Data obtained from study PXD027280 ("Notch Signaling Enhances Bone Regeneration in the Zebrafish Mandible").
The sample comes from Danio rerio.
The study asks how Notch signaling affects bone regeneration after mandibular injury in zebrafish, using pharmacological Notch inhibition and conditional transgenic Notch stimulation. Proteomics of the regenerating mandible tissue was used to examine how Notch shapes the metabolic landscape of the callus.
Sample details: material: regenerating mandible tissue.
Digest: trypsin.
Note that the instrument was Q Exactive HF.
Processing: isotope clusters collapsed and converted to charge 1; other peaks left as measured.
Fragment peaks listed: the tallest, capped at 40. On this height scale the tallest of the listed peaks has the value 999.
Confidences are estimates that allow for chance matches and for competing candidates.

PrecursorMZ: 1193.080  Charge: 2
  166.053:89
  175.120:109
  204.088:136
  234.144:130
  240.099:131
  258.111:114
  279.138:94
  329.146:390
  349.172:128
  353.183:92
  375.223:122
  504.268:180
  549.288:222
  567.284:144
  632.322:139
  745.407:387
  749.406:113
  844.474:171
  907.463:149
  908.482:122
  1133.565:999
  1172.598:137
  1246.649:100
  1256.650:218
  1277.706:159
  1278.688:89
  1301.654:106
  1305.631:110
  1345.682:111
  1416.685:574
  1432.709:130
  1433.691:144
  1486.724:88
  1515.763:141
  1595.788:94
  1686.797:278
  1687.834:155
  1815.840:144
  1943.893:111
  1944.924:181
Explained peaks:
375.22: y3
504.27: y4
632.32: y5
745.41: y6
844.47: y7
1172.60: y10
1301.65: y11
1416.69: y12
1515.76: y13
1686.80: y15
1815.84: y16
1943.89: y18
329.15: b3
Match: AEQLGAEGNVDEAQEVLQEVEK
How sure: 0.90
Other contenders: none
Mods: none
Theoretical neutral mass: 2384.1343 Da
Bonds covered: 13 of 21
Protein's organism: Danio rerio
Precursor neutral mass: 2384.145 Da
Order not shown by the fragments: A1-Q3, G5-A6, G8-N9, A13-E15, V20-K22